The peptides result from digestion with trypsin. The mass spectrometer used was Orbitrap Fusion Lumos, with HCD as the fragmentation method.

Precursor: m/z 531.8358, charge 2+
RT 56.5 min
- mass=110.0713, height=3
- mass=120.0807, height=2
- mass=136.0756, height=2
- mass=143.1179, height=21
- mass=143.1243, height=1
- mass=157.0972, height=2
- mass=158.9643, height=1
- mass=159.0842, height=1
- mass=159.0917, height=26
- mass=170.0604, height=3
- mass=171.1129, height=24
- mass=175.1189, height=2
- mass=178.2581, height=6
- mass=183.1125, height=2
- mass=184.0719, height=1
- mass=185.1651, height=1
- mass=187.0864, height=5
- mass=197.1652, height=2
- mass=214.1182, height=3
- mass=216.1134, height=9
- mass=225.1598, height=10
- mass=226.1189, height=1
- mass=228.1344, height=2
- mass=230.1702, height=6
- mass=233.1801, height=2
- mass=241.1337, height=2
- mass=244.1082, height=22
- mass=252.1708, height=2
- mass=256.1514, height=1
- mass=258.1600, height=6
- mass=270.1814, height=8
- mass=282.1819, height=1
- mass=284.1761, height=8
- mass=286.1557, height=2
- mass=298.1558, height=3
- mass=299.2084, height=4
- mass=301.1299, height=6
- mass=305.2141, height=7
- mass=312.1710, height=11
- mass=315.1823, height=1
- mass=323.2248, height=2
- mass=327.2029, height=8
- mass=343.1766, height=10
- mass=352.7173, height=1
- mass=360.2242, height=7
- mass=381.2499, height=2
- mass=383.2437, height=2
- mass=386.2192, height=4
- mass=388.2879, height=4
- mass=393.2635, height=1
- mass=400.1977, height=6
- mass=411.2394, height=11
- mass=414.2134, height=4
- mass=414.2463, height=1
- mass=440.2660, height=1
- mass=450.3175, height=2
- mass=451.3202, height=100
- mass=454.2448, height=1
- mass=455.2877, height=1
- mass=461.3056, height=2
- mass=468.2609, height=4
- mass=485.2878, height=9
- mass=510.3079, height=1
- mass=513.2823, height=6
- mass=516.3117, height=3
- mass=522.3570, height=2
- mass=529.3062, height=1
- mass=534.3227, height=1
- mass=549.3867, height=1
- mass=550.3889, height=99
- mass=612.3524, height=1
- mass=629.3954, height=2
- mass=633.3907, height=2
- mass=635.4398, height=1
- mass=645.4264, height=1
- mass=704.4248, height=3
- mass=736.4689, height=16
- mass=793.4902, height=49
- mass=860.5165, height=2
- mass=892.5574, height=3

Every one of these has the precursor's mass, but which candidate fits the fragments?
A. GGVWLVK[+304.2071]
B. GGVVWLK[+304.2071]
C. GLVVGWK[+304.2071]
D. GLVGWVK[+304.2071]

(D)

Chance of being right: 90%
Assigned peaks: a2 = 143.1179; internal-VG = 157.0972; immonium W = 159.0917; b2 = 171.1129; internal-GW-CO = 216.1134; internal-GW = 244.1082; b3-H2O = 252.1708; internal-WV-CO = 258.1600; b3 = 270.1814; internal-WV = 286.1557; a4 = 299.2084; intact tag = 305.2141; b4 = 327.2029; internal-VGW = 343.1766; y1 = 451.3202; a5 = 485.2878; b5 = 513.2823; y2 = 550.3889; b6 = 612.3524; y3 = 736.4689; y4 = 793.4902; y5 = 892.5574